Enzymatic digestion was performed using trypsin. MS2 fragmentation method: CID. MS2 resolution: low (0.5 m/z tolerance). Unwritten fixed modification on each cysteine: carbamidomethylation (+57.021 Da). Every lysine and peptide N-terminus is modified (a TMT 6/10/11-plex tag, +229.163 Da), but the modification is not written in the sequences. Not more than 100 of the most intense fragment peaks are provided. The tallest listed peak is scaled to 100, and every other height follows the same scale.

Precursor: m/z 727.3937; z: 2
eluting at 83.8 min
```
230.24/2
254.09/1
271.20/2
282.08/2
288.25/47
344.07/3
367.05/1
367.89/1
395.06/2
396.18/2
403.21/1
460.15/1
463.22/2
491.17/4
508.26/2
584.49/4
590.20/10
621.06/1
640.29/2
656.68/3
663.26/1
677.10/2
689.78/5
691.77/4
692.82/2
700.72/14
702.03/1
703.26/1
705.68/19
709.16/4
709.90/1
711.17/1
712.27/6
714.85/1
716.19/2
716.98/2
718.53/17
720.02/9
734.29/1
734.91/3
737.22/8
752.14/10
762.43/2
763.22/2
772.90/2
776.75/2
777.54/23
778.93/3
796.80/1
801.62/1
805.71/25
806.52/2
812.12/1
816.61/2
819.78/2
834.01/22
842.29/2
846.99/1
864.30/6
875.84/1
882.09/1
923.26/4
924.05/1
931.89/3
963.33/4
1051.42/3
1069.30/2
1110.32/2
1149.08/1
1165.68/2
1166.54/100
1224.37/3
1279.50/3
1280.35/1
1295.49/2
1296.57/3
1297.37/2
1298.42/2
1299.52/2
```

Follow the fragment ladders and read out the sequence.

The precursor ion at m/z 727.3937 carries charge 2+, so its neutral mass is 1452.773 Da.

The y series is read from the C-terminus and starts from water plus a proton (19.018):
y2 288.25: +269.23 = maybe L/I + R; order not shown
y? 864.30: +576.05 = an unread stretch
y? 963.33: +99.03 = V
MH+ - last y ion: 490.45 = maybe C(+57.02) + T, or F + N, or M(+15.99) + N, after taking off the terminal +229.16; order not shown

Starting from a proton (1.007), the b series reads from the N-terminus:
b1 344.07: +343.06 = N with the terminal +229.16
b2 491.17: +147.10 = F
b3 590.20: +99.03 = V
b4 737.22: +147.02 = F
b5 923.26: +186.04 = W
b6 1051.42: +128.16 = Q
b7 1166.54: +115.12 = D
b8 1279.50: +112.96 = L/I
Taking water and the last b ion from MH+ leaves 156.27 = R

The spectrum matches NFVFWQDIR, whose calculated mass is 1452.772 Da. The mass differences alone cannot distinguish L from I.

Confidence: firm, 99%
Peak labels: b7 at 1166.54 | y2 at 288.25 | parent-H2O^2 at 718.53 | b3 at 590.20 | b4 at 737.22 | y6 at 864.30 | b5 at 923.26 | b2 at 491.17 | y7 at 963.33 | b6 at 1051.42 | b8 at 1279.50 | b1 at 344.07 | b8 M+1 at 1280.35